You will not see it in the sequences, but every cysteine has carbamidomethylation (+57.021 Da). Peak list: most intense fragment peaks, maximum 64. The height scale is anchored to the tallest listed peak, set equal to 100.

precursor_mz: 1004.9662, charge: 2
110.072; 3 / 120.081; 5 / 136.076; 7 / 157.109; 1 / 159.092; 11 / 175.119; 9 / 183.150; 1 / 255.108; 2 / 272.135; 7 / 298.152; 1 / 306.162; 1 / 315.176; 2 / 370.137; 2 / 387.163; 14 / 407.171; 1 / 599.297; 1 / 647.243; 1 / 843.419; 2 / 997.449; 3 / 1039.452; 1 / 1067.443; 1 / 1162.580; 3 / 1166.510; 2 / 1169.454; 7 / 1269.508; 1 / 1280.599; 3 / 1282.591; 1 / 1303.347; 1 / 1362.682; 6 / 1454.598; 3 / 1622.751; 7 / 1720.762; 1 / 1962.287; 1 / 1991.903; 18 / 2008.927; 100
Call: RDDMESLGYVLMYFNR
Confidence in the match: confident, 99%
Modifications: none | Formula: C88H133N23O27S2 | Monoisotopic mass: 2007.9183 Da | Error: -0.2 ppm | Share of listed intensity explained: 75% | Bond coverage: 9 of 15 | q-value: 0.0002 | Source protein: Casein kinase I isoform alpha (CSNK1A1, P48729) | Species: Homo sapiens | Precursor neutral mass: 2007.918 Da | Residues whose order the peaks leave open: R1-D2, M4-E5, S6-L7, G8-Y9, L11-M12, Y13-F14
Peaks accounted for:
120.081: immonium F
136.076: immonium Y
157.109: y(1)-H2O
175.119: y(1)
255.108: b(2)-NH3
272.135: b(2)
370.137: b(3)-NH3
387.163: b(3)
599.297: y(4)
647.243: b(5)
843.419: y(6)
1039.452: a(9)
1067.443: b(9)
1162.580: y(9)
1166.510: b(10)
1362.682: y(11)
1622.751: y(13)
1720.762: b(14)
2008.927: parent

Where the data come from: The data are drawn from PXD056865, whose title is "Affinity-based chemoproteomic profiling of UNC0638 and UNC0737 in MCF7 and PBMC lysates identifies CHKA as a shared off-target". The sample comes from Homo sapiens. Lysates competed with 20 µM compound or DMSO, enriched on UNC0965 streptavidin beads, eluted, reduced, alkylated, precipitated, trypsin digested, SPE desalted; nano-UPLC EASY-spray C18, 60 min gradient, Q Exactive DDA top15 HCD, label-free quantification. The sample: strain: MCF7; material: whole cell lysate; extract: affinity pull-down on immobilised UNC0965 (biotinylated UNC0638). The proteins were cleaved with trypsin. Measured on Q Exactive. Peaks come from MaxQuant's processed lists, in which most multiply charged fragments are given as 1+.